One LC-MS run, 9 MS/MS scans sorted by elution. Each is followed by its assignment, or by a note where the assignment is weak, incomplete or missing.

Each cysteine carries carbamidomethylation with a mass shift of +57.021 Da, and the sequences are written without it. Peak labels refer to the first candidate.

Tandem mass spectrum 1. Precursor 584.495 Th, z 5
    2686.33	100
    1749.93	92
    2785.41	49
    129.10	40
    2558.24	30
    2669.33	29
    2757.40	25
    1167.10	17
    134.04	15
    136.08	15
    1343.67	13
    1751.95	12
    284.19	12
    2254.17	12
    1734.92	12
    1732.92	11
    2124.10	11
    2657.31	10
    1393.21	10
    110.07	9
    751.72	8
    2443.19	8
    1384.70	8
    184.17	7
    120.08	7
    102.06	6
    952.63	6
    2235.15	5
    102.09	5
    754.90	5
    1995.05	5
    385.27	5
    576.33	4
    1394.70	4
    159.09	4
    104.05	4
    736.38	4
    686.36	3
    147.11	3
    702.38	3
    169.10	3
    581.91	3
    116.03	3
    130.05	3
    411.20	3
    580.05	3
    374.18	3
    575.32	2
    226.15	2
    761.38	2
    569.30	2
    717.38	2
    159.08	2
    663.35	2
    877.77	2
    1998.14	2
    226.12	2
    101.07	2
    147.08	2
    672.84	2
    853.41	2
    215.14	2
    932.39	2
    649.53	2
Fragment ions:
  2686.33 b21
  1749.93 y14-H2O
  2785.41 b22
  2669.33 b21-NH3
  2757.40 a22
  134.04 y1
  136.08 Imm-Y
  1343.67 b21²⁺
  2124.10 y17
  1393.21 b22²⁺
  110.07 Imm-H
  751.72 y18³⁺
  1384.70 b22-NH3²⁺
  102.06 Imm-E
  2235.15 y18-H2O
  1995.05 y16
  104.05 Imm-M
  116.03 y1-H2O
  374.18 b3
  226.12 b2-NH3
Candidate: KNMYEEEINETRRKHETRLVEVD (confidence 90%)

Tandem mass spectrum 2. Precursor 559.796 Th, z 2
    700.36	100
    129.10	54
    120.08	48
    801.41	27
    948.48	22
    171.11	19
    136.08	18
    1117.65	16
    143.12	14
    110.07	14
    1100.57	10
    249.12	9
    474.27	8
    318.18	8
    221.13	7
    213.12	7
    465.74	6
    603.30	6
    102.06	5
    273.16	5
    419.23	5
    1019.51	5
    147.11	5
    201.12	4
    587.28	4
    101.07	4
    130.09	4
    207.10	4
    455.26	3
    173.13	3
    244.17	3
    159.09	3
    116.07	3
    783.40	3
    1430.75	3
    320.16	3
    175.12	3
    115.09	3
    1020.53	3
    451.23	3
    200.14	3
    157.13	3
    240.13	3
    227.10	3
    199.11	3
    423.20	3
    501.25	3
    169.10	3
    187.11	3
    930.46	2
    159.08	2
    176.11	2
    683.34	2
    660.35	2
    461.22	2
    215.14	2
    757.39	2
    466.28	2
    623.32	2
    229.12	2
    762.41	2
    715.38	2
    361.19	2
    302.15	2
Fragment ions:
  700.36 y6
  120.08 Imm-F
  801.41 y7
  948.48 y8
  171.11 b2
  143.12 a2
  249.12 int FT
  474.27 y4
  318.18 b3
  221.13 int FT-CO
  465.74 y8-H2O²⁺
  603.30 y5
  102.06 Imm-E
  419.23 b4
  1019.51 y9
  783.40 y7-H2O
  320.16 int AFT
  227.10 int PE
  199.11 int TP
  501.25 y9-H2O²⁺
  930.46 y8-H2O
  683.34 y6-NH3
  302.15 int AFT-H2O
Candidate: VAFTPEGERL (confidence 98%)

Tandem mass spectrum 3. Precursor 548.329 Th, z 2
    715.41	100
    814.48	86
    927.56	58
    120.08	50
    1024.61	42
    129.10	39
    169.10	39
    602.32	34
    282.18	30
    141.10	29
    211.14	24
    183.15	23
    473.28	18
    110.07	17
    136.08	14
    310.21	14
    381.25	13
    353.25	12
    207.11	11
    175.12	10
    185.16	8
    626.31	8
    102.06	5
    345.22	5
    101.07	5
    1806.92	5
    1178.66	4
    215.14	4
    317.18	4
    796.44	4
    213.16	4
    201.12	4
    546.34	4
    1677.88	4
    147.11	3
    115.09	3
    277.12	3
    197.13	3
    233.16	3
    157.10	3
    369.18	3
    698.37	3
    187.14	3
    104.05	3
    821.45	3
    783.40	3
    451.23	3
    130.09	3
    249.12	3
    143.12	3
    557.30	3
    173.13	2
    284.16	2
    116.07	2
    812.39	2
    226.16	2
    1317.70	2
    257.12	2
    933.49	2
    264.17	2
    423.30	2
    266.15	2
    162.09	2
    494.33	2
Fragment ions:
  715.41 y6
  814.48 y7
  927.56 y8
  1024.61 y9
  169.10 b2
  602.32 y5
  282.18 b3
  141.10 a2
  211.14 int PL
  183.15 int PL-CO
  473.28 y4
  310.21 int PLV
  381.25 b4
  353.25 a4
  175.12 y1
  185.16 int LV-CO
  102.06 Imm-E
  345.22 y3
  101.07 Imm-Q
  213.16 int LV
  264.17 b3-H2O
  423.30 int PLVL
  494.33 b5
Candidate: APLVLEQGLR (confidence 99%)

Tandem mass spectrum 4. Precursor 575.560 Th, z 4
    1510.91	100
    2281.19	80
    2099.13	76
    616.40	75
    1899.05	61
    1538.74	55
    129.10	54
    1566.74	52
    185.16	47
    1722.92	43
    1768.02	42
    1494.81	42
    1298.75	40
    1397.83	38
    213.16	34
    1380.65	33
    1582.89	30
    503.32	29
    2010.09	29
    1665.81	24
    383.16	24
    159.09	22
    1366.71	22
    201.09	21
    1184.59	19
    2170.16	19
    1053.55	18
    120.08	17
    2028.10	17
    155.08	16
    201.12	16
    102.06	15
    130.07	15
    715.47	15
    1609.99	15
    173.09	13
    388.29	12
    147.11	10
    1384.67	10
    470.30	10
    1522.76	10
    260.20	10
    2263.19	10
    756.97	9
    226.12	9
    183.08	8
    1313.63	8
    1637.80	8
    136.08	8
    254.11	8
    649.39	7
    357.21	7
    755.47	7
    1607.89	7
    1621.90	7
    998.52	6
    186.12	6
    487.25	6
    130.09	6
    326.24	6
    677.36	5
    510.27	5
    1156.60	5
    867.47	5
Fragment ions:
  2099.13 y18
  1899.05 y16
  129.10 y1-H2O
  2010.09 y17-H2O
  383.16 b4-H2O
  201.09 b2
  2170.16 y19
  2028.10 y17
  102.06 a1
  173.09 a2
  147.11 y1
  183.08 b2-H2O
  254.11 b3-H2O
  130.09 y1-NH3
Candidate: EAAELLNREGRREEAALLMK (confidence 55%); or EAAEVALSSRRHNFWRRIT (confidence 35%)
More than one peptide fits the precursor and some of the fragments.

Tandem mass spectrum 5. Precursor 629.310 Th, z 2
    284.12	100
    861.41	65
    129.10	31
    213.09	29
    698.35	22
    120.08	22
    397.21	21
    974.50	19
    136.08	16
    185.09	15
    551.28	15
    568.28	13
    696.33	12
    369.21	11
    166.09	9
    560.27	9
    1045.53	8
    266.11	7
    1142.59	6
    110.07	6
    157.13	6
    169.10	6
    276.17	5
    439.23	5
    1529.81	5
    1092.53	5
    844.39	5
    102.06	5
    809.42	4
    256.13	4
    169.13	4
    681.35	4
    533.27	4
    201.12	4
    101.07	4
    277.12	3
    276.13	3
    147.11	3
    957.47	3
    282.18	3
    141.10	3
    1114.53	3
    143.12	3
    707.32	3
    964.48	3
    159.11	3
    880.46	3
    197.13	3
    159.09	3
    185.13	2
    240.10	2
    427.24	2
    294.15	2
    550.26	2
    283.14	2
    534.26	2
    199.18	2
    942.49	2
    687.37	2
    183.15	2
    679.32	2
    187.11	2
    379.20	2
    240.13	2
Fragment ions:
  284.12 b3
  861.41 y6
  213.09 b2
  698.35 y5
  120.08 Imm-F
  397.21 b4
  974.50 y7
  136.08 Imm-Y
  185.09 a2
  551.28 y4
  568.28 int YFKE
  369.21 a4
  166.09 y1
  560.27 b5
  1045.53 y8
  266.11 b3-H2O
  1142.59 y9
  157.13 int AI-CO
  169.10 int PA
  276.17 int FK
  439.23 int YFK
  1092.53 b9
  844.39 y6-NH3
  102.06 Imm-E
  256.13 a3
  533.27 y4-H2O
  277.12 y2-NH3
  276.13 y2-H2O
  957.47 y7-NH3
  282.18 int PAI
  141.10 int PA-CO
  964.48 b8
  185.13 int AI
  294.15 y2
  379.20 b4-H2O
Candidate: DPAIYFKEQF (confidence 99%)

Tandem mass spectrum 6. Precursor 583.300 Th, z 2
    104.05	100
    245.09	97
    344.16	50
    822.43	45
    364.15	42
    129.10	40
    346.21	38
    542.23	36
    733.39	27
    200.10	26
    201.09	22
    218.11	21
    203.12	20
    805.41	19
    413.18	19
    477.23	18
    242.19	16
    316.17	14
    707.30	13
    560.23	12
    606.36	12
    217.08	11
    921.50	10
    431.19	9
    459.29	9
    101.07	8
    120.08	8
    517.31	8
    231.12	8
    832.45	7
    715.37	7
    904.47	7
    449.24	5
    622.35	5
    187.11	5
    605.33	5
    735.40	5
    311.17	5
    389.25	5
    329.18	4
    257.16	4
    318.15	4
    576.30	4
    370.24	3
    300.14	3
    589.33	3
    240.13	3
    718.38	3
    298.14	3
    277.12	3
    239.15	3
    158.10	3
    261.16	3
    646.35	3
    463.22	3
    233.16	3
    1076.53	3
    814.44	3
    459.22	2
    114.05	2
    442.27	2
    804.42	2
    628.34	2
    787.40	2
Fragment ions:
  104.05 Imm-M
  245.09 b2
  344.16 b3
  822.43 y7
  364.15 int SEF
  346.21 y3
  542.23 b5-H2O
  200.10 y2-H2O
  201.09 y2-NH3
  218.11 y2
  203.12 int MV-CO
  805.41 y7-NH3
  413.18 b4-H2O
  477.23 int SEFL
  242.19 int LK
  316.17 a3
  707.30 b6
  560.23 b5
  606.36 y5
  217.08 int SE
  921.50 y8
  431.19 b4
  459.29 y4
  120.08 Imm-F
  517.31 int FLKQ
  231.12 int MV
  904.47 y8-NH3
  187.11 int VS
  735.40 y6
  389.25 int FLK
  329.18 y3-NH3
  257.16 int KQ
  318.15 int MVS
  370.24 int LKQ
  300.14 int MVS-H2O
  589.33 y5-NH3
  718.38 y6-NH3
  277.12 int EF
  261.16 int FL
  463.22 int VSEF
  233.16 int FL-CO
  1076.53 b9
  114.05 b1
  442.27 y4-NH3
  804.42 y7-H2O
Candidate: (ac)-AMVSEFLKQA (confidence 99%)

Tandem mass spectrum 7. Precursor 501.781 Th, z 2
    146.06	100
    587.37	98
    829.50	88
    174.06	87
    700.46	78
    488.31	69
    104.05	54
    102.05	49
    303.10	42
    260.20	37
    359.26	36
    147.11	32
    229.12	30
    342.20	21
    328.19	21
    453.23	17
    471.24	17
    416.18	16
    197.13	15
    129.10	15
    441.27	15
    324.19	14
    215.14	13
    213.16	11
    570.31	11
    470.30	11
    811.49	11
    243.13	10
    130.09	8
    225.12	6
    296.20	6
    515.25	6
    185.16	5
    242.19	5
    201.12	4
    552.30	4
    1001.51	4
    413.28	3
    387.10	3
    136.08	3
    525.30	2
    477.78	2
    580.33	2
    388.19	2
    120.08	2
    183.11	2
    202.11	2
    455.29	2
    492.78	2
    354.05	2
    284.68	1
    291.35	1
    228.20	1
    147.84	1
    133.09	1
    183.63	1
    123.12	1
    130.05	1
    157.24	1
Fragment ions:
  146.06 a1
  587.37 y5
  829.50 y7
  174.06 b1
  700.46 y6
  488.31 y4
  104.05 Imm-M
  102.05 Imm-E
  303.10 b2
  260.20 y2
  359.26 y3
  147.11 y1
  229.12 int VE
  342.20 int ELV
  328.19 int VEV
  471.24 int ELVE
  416.18 b3
  129.10 y1-H2O
  441.27 int LVEV
  324.19 int ELV-H2O
  215.14 int EL-CO
  213.16 int LV
  470.30 y4-H2O
  811.49 y7-H2O
  243.13 int EL
  130.09 y1-NH3
  225.12 int EL-H2O
  515.25 b4
  185.16 int LV-CO
  242.19 y2-H2O
  201.12 int VE-CO
  388.19 a3
  492.78 prec-H2O²⁺
Candidate: (ac)-MELVEVLK (confidence 99%)

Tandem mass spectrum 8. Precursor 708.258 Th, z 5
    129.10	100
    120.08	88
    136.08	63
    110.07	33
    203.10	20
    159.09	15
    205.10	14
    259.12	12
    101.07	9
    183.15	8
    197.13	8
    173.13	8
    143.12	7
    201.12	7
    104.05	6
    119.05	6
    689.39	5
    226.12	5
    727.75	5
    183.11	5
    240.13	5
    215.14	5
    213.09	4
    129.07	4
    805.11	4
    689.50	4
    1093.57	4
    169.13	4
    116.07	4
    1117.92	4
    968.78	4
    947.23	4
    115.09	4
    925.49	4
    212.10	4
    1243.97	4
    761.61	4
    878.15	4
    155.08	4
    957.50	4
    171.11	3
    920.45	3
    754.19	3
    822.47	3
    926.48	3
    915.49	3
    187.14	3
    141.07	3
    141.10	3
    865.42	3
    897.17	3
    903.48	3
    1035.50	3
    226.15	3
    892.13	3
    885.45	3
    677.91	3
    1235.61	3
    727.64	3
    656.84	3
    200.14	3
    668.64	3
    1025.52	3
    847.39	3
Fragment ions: none made
Candidate: no peptide assigned

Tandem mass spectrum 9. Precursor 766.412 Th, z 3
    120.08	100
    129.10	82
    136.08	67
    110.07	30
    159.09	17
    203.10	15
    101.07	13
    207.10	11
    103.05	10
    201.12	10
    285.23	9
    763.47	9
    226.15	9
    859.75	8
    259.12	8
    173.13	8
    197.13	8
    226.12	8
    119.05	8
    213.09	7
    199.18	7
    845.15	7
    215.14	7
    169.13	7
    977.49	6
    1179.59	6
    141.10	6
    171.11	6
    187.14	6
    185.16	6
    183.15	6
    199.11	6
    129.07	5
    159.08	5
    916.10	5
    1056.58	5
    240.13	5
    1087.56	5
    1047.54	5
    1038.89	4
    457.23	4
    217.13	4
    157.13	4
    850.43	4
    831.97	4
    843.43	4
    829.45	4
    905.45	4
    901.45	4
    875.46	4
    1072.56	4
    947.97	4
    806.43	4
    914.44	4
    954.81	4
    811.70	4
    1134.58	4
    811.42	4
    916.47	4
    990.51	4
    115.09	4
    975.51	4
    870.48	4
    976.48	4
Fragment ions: none made
Candidate: unassigned

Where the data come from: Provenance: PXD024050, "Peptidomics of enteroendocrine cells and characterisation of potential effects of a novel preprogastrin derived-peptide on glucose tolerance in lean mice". Biological source: Mus musculus. FACS-sorted cells or tissue homogenised in 6 M guanidine HCl, 80% acetonitrile precipitation, HLB µElution SPE, reduction and alkylation; nano-flow LC-MS/MS on Q Exactive Plus, data-dependent acquisition, PEAKS identification. Protease digestion: not performed.